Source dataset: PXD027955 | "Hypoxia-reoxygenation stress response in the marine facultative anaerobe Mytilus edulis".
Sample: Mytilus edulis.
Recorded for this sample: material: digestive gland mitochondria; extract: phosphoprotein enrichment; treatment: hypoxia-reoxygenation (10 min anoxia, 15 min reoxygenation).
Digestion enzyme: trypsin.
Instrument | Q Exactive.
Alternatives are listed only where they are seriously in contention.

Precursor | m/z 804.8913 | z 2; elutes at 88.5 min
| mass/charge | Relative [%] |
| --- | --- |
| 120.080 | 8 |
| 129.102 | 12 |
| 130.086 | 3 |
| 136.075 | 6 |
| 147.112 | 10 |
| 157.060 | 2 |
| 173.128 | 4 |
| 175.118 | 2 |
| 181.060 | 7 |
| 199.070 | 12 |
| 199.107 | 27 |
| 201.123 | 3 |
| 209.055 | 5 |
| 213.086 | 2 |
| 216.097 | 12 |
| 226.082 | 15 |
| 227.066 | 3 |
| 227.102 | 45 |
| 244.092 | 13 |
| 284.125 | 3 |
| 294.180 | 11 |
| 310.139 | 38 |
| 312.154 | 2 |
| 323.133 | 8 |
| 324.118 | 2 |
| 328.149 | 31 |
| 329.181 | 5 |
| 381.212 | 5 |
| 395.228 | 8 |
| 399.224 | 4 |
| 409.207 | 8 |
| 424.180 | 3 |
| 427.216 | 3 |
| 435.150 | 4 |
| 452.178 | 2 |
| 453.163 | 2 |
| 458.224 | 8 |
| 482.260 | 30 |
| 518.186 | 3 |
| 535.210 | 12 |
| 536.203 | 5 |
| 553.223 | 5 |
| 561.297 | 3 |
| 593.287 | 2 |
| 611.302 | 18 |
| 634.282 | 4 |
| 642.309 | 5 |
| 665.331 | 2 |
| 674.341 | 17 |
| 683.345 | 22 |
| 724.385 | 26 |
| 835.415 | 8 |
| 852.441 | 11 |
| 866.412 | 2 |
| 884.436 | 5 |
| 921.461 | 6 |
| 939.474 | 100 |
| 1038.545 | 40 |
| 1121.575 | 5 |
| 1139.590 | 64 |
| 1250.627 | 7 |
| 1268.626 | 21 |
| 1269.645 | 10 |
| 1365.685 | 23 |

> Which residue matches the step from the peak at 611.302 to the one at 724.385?
They sit 113.083 apart, and that matches leucine or isoleucine (L/I) (residue mass 113.084).

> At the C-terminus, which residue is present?
It is lysine (K).

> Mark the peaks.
{"147.112": "y1 +K", "294.180": "y2 +F", "395.228": "y3 +T", "482.260": "y4 +S", "611.302": "y5 +E", "724.385": "y6 +L", "852.441": "y7 +Q", "939.474": "y8 +S", "1038.545": "y9 +V", "1139.590": "y10 +T", "1268.626": "y11 +E", "1365.685": "y12 +P", "683.345": "y12^2", "244.092": "b2 +EN", "129.102": "y1-H2O", "130.086": "y1-NH3", "593.287": "y5-H2O", "835.415": "y7-NH3", "921.461": "y8-H2O", "1121.575": "y10-H2O", "561.297": "y10-H2O^2", "1250.627": "y11-H2O", "674.341": "y12-H2O^2", "226.082": "b2-H2O", "227.066": "b2-NH3", "323.133": "b3-H2O", "324.118": "b3-NH3", "452.178": "b4-H2O", "453.163": "b4-NH3", "553.223": "b5-H2O", "216.097": "a2", "173.128": "int. TV-CO", "199.107": "int. PE-CO", "201.123": "int. TV", "227.102": "int. PE", "310.139": "int. PET-H2O", "328.149": "int. PET", "329.181": "int. SQL", "427.216": "int. PETV", "458.224": "int. SQLE", "642.309": "int. PETVSQ", "120.080": "immonium F"}

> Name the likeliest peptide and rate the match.
ENPETVSQLESTFK (0.99)

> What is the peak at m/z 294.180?
The ion y2 accounts for m/z 294.180: the last 2 residues (FK), charge 1+.

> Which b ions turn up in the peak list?
b2.

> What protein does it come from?
Peroxisomal membrane protein PEX16 (MEDL_2328, A0A8S3PVE6), residues 22 to 35.

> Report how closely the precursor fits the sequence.
theoretical_mz=804.8912; error=+0.1 ppm.